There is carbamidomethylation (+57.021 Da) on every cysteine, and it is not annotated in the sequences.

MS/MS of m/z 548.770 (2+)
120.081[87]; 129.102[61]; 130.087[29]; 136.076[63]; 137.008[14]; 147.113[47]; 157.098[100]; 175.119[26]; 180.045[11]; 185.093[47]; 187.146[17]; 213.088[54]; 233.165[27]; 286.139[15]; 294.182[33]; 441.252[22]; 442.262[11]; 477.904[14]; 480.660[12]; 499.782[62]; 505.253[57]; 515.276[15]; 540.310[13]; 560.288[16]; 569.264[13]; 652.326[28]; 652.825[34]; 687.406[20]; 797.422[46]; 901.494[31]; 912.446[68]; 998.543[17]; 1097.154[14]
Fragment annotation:
120.081 F immonium
129.102 y1-H2O
130.087 y1-NH3
147.113 y1
157.098 a2
185.093 b2
213.088 PD internal
294.182 y2
441.252 y3
505.253 y9++
797.422 y7
912.446 y8
Best hit: SPDGAEVFFK (99%)
PTMs: none | Theoretical neutral mass: 1095.5237 Da | Backbone bonds with an ion: 6 of 9 | Observed mass: 1095.525 Da | Order not shown by the fragments: G4-V7

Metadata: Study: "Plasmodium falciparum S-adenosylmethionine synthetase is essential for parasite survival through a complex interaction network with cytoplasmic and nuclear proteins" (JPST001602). Experimental condition: organism: Plasmodium falciparum; strain: NF54; extract: streptavidin pull-down of biotinylated proteins; method: nanoLC-MS/MS Orbitrap Exploris 480 DDA positive mode. The enzyme used for digestion was trypsin. Fragmented using HCD.